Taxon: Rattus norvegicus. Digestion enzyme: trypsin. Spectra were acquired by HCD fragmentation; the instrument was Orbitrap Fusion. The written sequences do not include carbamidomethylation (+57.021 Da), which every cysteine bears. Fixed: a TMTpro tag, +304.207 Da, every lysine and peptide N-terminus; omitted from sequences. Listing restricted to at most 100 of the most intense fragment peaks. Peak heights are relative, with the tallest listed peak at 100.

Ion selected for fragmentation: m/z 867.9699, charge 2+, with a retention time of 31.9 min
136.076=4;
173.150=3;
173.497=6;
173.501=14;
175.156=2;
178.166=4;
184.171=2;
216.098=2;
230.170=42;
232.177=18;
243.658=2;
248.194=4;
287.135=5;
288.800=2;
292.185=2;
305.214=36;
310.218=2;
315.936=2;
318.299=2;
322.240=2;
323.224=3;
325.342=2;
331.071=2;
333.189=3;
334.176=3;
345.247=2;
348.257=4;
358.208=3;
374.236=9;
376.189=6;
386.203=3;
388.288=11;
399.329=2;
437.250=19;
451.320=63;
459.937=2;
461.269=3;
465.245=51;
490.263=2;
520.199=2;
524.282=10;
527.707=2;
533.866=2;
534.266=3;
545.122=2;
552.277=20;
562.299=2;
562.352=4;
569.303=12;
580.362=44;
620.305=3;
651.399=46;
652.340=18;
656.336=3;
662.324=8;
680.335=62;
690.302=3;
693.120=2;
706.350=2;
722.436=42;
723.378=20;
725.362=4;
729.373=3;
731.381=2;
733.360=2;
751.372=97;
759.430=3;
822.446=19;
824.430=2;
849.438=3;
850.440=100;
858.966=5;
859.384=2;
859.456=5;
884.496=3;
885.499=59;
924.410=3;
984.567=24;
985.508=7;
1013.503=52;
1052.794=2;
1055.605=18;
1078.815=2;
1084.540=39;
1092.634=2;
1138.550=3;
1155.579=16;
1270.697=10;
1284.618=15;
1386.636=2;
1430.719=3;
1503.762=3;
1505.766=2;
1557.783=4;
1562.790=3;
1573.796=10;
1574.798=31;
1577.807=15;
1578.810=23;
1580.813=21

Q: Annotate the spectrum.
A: 451.320 (y1); 580.362 (y2); 651.399 (y3); 722.436 (y4); 885.499 (y5); 984.567 (y6); 1055.605 (y7); 1270.697 (y9); 465.245 (b1); 552.277 (b2); 680.335 (b3); 751.372 (b4); 850.440 (b5); 1013.503 (b6); 1084.540 (b7); 1155.579 (b8); 1284.618 (b9); 562.352 (y2-H2O); 534.266 (b2-H2O); 662.324 (b3-H2O); 733.360 (b4-H2O); 1138.550 (b8-NH3); 437.250 (a1); 524.282 (a2); 652.340 (a3); 723.378 (a4); 822.446 (a5); 985.508 (a6); 858.966 (p-H2O 2+); 859.456 (p-NH3 2+); 216.098 (internal SQ); 287.135 (internal SQA); 334.176 (internal AVY); 386.203 (internal SQAV); 136.076 (imm Y); 305.214 (cleaved tag)

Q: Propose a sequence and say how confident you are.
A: CSQAVYAAEK
Chance of being right: 99%

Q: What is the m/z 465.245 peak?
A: The signal at m/z 465.245 is annotated b1: the first residue (C), charge 1+.

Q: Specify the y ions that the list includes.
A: y1, y2, y3, y4, y5, y6, y7 and y9.

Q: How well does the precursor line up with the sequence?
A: Calculated m/z 867.9707 implies an error of -0.9 ppm.

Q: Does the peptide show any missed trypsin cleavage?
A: It has none.